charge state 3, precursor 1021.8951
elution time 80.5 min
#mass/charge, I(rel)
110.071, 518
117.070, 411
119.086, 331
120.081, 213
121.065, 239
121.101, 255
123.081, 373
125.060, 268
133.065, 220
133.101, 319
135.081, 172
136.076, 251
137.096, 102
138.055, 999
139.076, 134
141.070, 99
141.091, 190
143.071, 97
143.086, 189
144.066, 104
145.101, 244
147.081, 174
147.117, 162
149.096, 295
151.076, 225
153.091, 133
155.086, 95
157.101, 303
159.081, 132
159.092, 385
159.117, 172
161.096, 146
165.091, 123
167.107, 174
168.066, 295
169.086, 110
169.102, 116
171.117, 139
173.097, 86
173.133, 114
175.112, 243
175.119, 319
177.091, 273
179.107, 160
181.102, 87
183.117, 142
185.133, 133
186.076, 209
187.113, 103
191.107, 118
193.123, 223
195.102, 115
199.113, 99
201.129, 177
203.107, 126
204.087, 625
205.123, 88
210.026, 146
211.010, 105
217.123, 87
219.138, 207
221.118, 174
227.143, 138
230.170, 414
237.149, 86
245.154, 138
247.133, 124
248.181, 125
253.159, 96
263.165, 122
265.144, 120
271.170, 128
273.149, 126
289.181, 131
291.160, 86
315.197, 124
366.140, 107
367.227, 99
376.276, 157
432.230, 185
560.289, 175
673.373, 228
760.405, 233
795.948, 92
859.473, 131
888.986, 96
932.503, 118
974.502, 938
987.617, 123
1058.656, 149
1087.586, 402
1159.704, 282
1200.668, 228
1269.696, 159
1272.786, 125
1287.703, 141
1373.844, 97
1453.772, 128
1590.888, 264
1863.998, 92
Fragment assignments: y1 +R (175.119); y6 (987.617); y7 +A (1058.656); y8 +T (1159.704); y9 +I (1272.786); y10 +T (1373.844); y12 +GC[Carbamidomethyl] (1590.888); y12^2 (795.948); y13^2 +W (888.986); y14 +S (1863.998); y14^2 (932.503); b2 +[TMT6plex]-SD (432.230); b3 +Q (560.289); b4 +L (673.373); b5 +S (760.405); b6 +V (859.473); b7 +D (974.502); b8 +I (1087.586); b9 +I (1200.668); b10 +S (1287.703); b10-18 (1269.696); imm W (159.092); intact tag (230.170)
Ranked matches:
1. [TMT6plex]-SDQLSVDIISWGC[Carbamidomethyl]TITALQVK[TMT6plex]DR 99%
Modified residues: a TMT 6/10/11-plex tag on the N-terminus, carbamidomethylation on C13 and a TMT 6/10/11-plex tag on K21; Share of listed intensity explained: 27%; Protein's organism: Mus musculus; Neutral mass: 3062.663 Da

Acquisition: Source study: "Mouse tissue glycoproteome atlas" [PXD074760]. Taxon: Mus musculus. Conditions of this sample: strain: C57BL/6N; material: small intestine; extract: glycopeptide enriched (ZIC-HILIC); sex: 5 male and 5 female mice plus pooled reference in one TMT set. The sample was digested using trypsin. For these measurements the instrument was Orbitrap Exploris 240 and fragmentation was done by HCD.